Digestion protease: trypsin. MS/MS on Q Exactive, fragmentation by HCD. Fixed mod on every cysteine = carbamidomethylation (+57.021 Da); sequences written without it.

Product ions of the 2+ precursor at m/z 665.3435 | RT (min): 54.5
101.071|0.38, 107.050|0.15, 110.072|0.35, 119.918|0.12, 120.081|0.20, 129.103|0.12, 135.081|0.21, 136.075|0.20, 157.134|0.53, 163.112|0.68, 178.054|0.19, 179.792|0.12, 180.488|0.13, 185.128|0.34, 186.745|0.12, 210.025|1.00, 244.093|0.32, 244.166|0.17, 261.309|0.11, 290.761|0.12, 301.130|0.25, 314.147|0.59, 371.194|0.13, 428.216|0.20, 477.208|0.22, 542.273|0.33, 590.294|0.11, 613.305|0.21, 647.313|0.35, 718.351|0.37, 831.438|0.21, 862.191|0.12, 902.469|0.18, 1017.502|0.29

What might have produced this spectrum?
ALQDALAGLYHAS
Assignment confidence: confident

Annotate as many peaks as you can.
314.147 is y3, 157.134 is a2, 101.071 is imm Q, 718.351 is y7, 647.313 is y6, 110.072 is imm H, 185.128 is b2, 244.093 is internal-QD, 1017.502 is y10, 301.130 is internal-YH, 477.208 is y4, 831.438 is y8, 428.216 is b4, 136.075 is imm Y, 902.469 is y9, 371.194 is internal-DALA, 590.294 is y5

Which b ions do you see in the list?
b2 and b4.

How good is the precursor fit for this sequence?
The calculated m/z comes out at 665.3435, for an error of 0.0 ppm.

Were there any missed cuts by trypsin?
Zero missed sites.

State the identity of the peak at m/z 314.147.
m/z 314.147: y3, the last 3 residues (HAS), charge 1+.